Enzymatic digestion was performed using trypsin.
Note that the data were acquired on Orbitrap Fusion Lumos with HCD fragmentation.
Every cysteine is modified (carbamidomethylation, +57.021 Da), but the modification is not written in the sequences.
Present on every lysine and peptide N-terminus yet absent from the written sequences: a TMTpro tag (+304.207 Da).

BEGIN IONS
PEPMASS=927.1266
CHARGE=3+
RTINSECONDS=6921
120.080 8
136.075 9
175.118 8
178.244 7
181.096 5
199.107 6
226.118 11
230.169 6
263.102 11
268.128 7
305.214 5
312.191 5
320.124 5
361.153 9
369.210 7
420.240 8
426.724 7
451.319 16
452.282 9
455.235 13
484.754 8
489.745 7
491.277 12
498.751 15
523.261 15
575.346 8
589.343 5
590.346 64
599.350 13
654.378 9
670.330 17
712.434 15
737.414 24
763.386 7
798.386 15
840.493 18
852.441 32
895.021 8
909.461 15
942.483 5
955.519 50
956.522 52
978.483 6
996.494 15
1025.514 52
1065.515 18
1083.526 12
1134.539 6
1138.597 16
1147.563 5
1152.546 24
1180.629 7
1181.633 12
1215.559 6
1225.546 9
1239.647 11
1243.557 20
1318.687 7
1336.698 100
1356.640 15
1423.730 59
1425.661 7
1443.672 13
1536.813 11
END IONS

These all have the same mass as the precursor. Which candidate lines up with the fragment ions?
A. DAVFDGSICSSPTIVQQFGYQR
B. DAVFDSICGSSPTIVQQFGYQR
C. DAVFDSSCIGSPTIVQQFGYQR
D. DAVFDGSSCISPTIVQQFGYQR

Option D, DAVFDGSSCISPTIVQQFGYQR. Matching the b and y ions to the spectrum gives 18 for A, 16 for B, 16 for C and 21 for D.

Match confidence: very strong
Peaks accounted for:
immonium F: 120.080
immonium Y: 136.075
y1: 175.118
PT-H2O internal: 181.096
PT internal: 199.107
FD internal: 263.102
whole tag: 305.214
PTI internal: 312.191
FDG internal: 320.124
SCI internal: 361.153
b1: 420.240
b2: 491.277
y4: 523.261
b3: 590.346
y5: 670.330
b4: 737.414
y6: 798.386
b5: 852.441
b6: 909.461
b7-H2O: 978.483
b7: 996.494
y8: 1025.514
b8-H2O: 1065.515
b8: 1083.526
y9: 1138.597
a9: 1215.559
b9-H2O: 1225.546
y10: 1239.647
b9: 1243.557
y11-H2O: 1318.687
y11: 1336.698
b10: 1356.640
y12: 1423.730
b11-H2O: 1425.661
b11: 1443.672
y13: 1536.813